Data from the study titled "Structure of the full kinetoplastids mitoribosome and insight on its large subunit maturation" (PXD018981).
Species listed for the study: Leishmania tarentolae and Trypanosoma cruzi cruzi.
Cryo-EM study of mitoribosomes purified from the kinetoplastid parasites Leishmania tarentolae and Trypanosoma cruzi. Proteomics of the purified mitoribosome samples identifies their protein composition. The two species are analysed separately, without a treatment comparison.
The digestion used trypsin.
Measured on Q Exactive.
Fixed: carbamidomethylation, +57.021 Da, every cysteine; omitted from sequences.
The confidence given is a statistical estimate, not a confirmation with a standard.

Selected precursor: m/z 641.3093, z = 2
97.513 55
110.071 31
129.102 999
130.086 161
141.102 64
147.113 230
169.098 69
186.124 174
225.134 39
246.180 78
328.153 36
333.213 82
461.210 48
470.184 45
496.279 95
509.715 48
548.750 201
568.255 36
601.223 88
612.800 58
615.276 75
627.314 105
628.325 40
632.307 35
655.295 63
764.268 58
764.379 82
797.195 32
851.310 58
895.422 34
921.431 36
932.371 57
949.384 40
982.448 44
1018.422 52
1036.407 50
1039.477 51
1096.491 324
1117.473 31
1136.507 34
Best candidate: GKGGSMHMYSVK
ID confidence: 99%
Calculated mass: 1280.6006 Da
Mass error: +2.7 ppm
Share of listed intensity explained: 82%
Bond coverage: 11 of 11
Measured neutral mass: 1280.604 Da
Order taken from the database: none
Interpreted peaks:
110.071 → H immonium
129.102 → y1-H2O
130.086 → y1-NH3
147.113 → y1
169.098 → b2-NH3
186.124 → b2
225.134 → b3-H2O
246.180 → y2
328.153 → b7++
333.213 → y3
496.279 → y4
509.715 → b10-H2O++
548.750 → y10++
568.255 → b11++
612.800 → y11++
627.314 → y5
632.307 → parent-H2O++
655.295 → b7
764.379 → y6
895.422 → y7
932.371 → b9-NH3
982.448 → y8
1018.422 → b10-H2O
1039.477 → y9
1096.491 → y10
1117.473 → b11-H2O